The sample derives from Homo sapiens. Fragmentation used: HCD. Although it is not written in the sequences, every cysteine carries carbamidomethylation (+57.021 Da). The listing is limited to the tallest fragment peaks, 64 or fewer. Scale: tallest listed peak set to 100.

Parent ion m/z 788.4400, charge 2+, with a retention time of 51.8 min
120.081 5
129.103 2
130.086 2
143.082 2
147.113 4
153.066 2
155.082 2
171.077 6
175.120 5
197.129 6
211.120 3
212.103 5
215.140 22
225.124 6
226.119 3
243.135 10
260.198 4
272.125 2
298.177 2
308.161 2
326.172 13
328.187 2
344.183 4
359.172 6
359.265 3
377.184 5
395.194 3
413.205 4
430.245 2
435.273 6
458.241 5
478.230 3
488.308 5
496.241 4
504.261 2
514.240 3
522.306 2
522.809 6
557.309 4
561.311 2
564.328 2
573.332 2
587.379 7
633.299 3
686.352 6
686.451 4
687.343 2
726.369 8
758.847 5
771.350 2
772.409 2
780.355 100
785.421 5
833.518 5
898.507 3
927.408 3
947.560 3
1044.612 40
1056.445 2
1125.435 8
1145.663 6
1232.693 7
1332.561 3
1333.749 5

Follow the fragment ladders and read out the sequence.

The precursor has m/z 788.4400 and charge 2+, which gives a neutral mass of 1574.865 Da.

Reading the y ions from the C-terminus, with water plus a proton (19.018) as the start:
y1 147.113: +128.095 = K
y2 260.198: +113.085 = L/I
y3 359.265: +99.067 = V
y4 488.308: +129.043 = E
y5 587.379: +99.071 = V
y6 686.451: +99.072 = V
y7 833.518: +147.067 = F
y8 947.560: +114.042 = N
y9 1044.612: +97.052 = P
y10 1145.663: +101.051 = T
y11 1232.693: +87.030 = S
y12 1333.749: +101.056 = T
Mass difference, last y ion to MH+: 242.12 = possibly E + L/I, or K + N

For the b series, read from the N-terminus and start from a proton (1.007):
b2 243.135: +242.128 = possibly E + L/I, or K + N
b3 344.183: +101.048 = T

These singly charged ions give only part of the sequence: [242.128 Da]TSTPNFVVEVLK. Each L may be isoleucine.

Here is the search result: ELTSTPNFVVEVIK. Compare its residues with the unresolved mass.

The gap of 242.128 is EL, calculated 242.127.
The whole peptide comes to 1574.856 Da, against 1574.865 measured.

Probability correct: 0.99
Labelled peaks: 147.113 = y1; 260.198 = y2; 359.265 = y3; 488.308 = y4; 587.379 = y5; 686.451 = y6; 833.518 = y7; 947.560 = y8; 1044.612 = y9; 522.809 = y9^2; 1145.663 = y10; 573.332 = y10^2; 1232.693 = y11; 1333.749 = y12; 243.135 = b2; 344.183 = b3; 129.103 = y1-H2O; 130.086 = y1-NH3; 564.328 = y10-H2O^2; 225.124 = b2-H2O; 326.172 = b3-H2O; 413.205 = b4-H2O; 215.140 = a2; 212.103 = PN internal; 328.187 = VVE internal; 359.172 = PNF internal; 458.241 = PNFV internal; 557.309 = PNFVV internal; 686.352 = PNFVVE internal; 120.081 = immonium F